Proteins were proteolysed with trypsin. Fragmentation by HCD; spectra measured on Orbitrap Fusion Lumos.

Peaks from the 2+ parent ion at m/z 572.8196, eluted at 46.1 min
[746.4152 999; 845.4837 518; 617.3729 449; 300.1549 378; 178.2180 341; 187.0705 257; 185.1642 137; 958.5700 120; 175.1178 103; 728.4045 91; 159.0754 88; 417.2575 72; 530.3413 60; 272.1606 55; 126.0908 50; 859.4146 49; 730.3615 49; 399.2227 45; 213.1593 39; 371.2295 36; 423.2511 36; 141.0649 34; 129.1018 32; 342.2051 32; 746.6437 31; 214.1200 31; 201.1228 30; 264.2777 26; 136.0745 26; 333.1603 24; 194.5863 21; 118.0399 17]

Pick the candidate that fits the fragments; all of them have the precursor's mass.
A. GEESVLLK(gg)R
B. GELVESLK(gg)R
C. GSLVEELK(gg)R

Option B, GELVESLK(gg)R.

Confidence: 99%
Annotated peaks:
159.0754 a2
175.1178 y1
185.1642 internal-LV-CO
187.0705 b2
201.1228 internal-SL
213.1593 internal-LV
272.1606 a3
300.1549 b3
342.2051 internal-ELV
371.2295 a4
399.2227 b4
417.2575 y2
423.2511 y6++
530.3413 y3
617.3729 y4
728.4045 y5-H2O
746.4152 y5
845.4837 y6
958.5700 y7